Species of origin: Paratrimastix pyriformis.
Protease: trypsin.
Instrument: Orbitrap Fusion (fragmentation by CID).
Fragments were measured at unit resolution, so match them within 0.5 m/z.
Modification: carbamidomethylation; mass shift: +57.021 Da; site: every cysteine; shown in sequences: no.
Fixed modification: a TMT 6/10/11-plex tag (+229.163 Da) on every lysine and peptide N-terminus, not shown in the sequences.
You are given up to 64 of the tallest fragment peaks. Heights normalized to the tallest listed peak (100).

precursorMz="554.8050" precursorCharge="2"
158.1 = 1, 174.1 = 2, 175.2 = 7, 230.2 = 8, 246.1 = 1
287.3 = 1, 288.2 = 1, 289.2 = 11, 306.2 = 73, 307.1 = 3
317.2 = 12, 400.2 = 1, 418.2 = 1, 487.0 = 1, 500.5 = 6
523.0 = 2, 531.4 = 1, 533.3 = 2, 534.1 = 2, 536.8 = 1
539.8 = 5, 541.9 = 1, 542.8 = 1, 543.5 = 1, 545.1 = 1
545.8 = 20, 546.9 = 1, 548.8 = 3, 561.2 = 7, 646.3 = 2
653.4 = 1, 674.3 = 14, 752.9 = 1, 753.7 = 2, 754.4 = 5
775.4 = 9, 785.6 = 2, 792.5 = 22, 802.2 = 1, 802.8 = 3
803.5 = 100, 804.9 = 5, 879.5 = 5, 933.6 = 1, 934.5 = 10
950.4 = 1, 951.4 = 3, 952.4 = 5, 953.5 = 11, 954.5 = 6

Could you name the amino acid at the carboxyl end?
R, arginine.

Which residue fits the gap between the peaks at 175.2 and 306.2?
The residue matching the gap of 131.0 is methionine (M), residue mass 131.0.

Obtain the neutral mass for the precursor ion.
1107.595 Da; that is (m/z − 1.00728) times 2.

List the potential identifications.
SPFLEMR
Reliability: confident, 98%

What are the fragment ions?
175.2 y1 | 289.2 a1 | 306.2 y2 | 317.2 b1 | 533.3 a3 | 545.8 precursor-H2O 2+ | 561.2 b3 | 674.3 b4 | 775.4 y6-NH3 or a5 | 792.5 y6 | 803.5 b5 | 934.5 b6

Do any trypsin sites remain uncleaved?
Count: 0.

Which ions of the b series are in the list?
b1, b3, b4, b5 and b6.

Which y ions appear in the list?
y1, y2 and y6.

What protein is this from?
ABC transporter F family member 3 (PAPYR_3759, A0ABQ8UMK5), residues 529 to 535.